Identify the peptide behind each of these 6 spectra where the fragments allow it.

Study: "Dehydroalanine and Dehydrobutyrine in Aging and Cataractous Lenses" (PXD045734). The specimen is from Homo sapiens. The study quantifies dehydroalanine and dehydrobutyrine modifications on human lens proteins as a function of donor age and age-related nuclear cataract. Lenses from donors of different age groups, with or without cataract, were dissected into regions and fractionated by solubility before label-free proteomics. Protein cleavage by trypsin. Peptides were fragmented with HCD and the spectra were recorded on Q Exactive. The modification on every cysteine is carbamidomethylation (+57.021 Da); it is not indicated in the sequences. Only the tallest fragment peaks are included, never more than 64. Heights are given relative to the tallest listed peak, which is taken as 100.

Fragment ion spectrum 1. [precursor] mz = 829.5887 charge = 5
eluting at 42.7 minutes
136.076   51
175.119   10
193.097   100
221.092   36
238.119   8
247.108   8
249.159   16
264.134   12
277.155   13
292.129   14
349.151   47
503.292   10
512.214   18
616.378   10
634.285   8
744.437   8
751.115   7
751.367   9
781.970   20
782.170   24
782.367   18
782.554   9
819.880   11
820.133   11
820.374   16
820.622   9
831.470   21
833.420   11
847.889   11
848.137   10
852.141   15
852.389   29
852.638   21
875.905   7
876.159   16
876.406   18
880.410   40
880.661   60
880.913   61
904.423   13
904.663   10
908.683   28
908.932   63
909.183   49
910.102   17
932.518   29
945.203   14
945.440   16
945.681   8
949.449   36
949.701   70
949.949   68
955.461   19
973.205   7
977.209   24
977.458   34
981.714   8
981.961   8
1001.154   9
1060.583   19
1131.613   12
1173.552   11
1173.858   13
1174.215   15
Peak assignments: y1 at 175.119, y4 at 503.292, y5 at 616.378, y6 at 744.437, y7 at 831.470, y8 at 932.518, y9 at 1060.583, y10 at 1131.613, y20+++ at 833.420, y24+++ at 955.461, y25+++ at 1001.154, y29+++ at 1173.552, b2 at 221.092, b3 at 349.151, b4 at 512.214, a2 at 193.097, Imm-Y at 136.076
Candidates, best first:
* GYQYILECDHHGGDYKHWREWGSHAQTSQIQSIR with an M+1 precursor - 0.35
* none of these - 0.65

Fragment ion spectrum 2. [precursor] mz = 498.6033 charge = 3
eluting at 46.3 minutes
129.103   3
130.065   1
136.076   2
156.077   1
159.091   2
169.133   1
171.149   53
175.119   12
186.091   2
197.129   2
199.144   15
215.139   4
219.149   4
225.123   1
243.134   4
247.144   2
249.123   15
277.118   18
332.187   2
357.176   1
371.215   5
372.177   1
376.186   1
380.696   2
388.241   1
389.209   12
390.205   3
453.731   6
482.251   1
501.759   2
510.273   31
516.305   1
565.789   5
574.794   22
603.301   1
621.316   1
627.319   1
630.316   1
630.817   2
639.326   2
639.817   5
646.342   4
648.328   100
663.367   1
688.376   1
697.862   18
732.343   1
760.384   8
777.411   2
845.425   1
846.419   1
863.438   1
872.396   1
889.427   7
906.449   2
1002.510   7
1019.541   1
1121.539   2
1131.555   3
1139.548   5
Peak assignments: y1 at 175.119, y3 at 388.241, y4 at 516.305, y5 at 663.367, y5++ at 332.187, y6 at 777.411, y6++ at 389.209, y7 at 906.449, y7++ at 453.731, y8 at 1019.541, y8++ at 510.273, y9++ at 574.794, y10++ at 648.328, y11++ at 697.862, b2 at 199.144, y3-NH3 at 371.215, y5-NH3 at 646.342, y6-NH3 at 760.384, y6-NH3++ at 380.696, y7-NH3 at 889.427, y8-NH3 at 1002.510, y8-NH3++ at 501.759, y9-NH3 at 1131.555, y9-H2O++ at 565.789, y10-H2O++ at 639.326, y10-NH3++ at 639.817, a2 at 171.149, internal EL-CO at 215.139, internal VF-CO at 219.149, internal EL-H2O at 225.123, internal EL at 243.134, internal VF at 247.144, internal FE-CO at 249.123, internal FE at 277.118, internal LEN at 357.176, internal ELE at 372.177, internal VFE at 376.186, internal FEL at 390.205
Candidates, best first:
* VVFELENFQGRR - 0.99
Share of listed intensity explained: 91%
Cleavages seen: 10 of 11

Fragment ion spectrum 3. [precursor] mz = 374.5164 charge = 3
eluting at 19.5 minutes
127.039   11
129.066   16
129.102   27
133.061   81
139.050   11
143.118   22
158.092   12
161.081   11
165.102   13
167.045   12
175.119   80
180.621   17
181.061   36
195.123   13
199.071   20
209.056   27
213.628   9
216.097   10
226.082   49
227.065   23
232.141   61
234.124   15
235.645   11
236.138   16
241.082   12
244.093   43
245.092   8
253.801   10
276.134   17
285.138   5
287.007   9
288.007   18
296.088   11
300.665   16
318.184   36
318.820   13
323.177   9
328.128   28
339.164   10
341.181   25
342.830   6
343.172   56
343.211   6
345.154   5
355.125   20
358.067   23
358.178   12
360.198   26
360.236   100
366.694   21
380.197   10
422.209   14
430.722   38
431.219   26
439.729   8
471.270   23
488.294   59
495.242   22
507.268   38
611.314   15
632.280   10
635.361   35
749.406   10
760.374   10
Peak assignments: y1 at 175.119, y3 at 360.236, y3++ at 180.621, y4 at 488.294, y5 at 635.361, y5++ at 318.184, y6 at 749.406, y7++ at 439.729, b2 at 244.093, y1-NH3 at 158.092, y3-NH3 at 343.211, y4-NH3 at 471.270, y4-NH3++ at 236.138, y6-NH3++ at 366.694, y7-H2O++ at 430.722, y7-NH3++ at 431.219, y8-NH3++ at 495.242, b2-H2O at 226.082, b2-NH3 at 227.065, b3-H2O at 355.125, a2 at 216.097, internal FQ at 276.134
Candidates, best first:
* DQENFQGKR - 0.99
Share of listed intensity explained: 46%
Cleavages seen: 6 of 8

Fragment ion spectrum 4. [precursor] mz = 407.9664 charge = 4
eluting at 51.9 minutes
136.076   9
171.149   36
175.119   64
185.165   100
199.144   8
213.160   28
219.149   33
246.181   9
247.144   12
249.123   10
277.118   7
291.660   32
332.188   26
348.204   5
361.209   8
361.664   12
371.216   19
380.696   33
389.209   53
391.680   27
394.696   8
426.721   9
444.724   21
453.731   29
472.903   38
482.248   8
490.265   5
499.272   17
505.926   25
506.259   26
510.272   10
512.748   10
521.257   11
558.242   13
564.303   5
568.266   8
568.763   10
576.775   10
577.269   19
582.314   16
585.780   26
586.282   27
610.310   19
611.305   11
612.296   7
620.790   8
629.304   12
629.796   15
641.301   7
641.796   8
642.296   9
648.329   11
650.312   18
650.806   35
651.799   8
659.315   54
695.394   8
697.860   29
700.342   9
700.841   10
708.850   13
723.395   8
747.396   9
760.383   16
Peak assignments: y1 at 175.119, y5++ at 332.188, y6++ at 389.209, y7++ at 453.731, y8++ at 510.272, y9++ at 585.780, y10++ at 659.315, y11++ at 708.850, y11+++ at 472.903, y12+++ at 505.926, b2 at 213.160, b5 at 610.310, b6 at 723.395, y3-NH3 at 371.216, y4-NH3 at 499.272, y6-NH3 at 760.383, y6-NH3++ at 380.696, y7-H2O++ at 444.724, y9-H2O++ at 576.775, y9-NH3++ at 577.269, y10-H2O++ at 650.312, y10-NH3++ at 650.806, y11-NH3++ at 700.342, a2 at 185.165, internal VV-CO at 171.149, internal VV at 199.144, internal VF-CO at 219.149, internal VF at 247.144, y12+++ isotope at 506.259, y9++ isotope at 586.282, y11-NH3++ isotope at 700.841
Candidates, best first:
* LVVFELENFQGRR plus a sodium ion in place of a proton (+21.982 Da), site not determined - 0.90

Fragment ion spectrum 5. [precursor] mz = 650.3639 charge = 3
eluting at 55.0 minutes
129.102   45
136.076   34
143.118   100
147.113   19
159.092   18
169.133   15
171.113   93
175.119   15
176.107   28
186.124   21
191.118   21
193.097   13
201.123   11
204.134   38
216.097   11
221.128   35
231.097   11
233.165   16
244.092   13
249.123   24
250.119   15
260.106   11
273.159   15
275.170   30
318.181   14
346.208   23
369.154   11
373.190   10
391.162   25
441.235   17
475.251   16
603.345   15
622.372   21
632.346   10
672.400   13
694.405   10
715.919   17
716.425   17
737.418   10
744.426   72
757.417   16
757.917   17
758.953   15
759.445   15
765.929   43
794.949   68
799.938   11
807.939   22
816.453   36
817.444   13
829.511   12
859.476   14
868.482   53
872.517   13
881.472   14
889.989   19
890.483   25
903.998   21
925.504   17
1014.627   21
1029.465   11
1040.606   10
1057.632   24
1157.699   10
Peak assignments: y1 at 147.113, y2 at 204.134, y3 at 275.170, y4 at 346.208, y5 at 475.251, y6 at 603.345, y7 at 716.425, y8 at 829.511, y10 at 1057.632, y14++ at 737.418, y15++ at 765.929, y16++ at 816.453, y17++ at 889.989, y18++ at 925.504, b2 at 171.113, b3 at 318.181, y1-H2O at 129.102, y2-H2O at 186.124, y10-NH3 at 1040.606, y15-NH3++ at 757.417, y16-NH3++ at 807.939, y17-NH3++ at 881.472, a2 at 143.118, y15-NH3++ isotope at 757.917
Candidates, best first:
* VAFTGSTEVGK[Carbamyl]LIKEAAGK - 0.75
* none of these - 0.25

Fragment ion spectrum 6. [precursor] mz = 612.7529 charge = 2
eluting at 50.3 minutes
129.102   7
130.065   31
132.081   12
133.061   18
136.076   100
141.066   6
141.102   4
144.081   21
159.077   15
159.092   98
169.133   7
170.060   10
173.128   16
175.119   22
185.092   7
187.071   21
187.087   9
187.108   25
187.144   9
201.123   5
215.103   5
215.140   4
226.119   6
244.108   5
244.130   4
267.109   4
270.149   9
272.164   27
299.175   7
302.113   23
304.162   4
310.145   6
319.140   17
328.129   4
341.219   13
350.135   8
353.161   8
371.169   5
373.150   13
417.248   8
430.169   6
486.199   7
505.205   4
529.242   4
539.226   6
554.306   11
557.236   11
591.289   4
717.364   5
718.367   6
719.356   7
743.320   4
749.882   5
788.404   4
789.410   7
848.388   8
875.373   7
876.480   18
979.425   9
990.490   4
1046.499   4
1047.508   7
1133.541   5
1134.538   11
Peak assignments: y2 at 133.061, y3 at 319.140, y5 at 505.205, y8 at 875.373, b2 at 187.071, b3 at 350.135, a2 at 159.077, internal PSW-H2O at 353.161, internal PSW at 371.169, internal WDA at 373.150, internal DAWG at 430.169, internal PSWD at 486.199, internal PSWDA at 557.236, internal PSWDAW at 743.320, Imm-Y at 136.076, Imm-W at 159.092
Candidates, best first:
* GEYPSWDAWGG - 0.70
* none of these - 0.30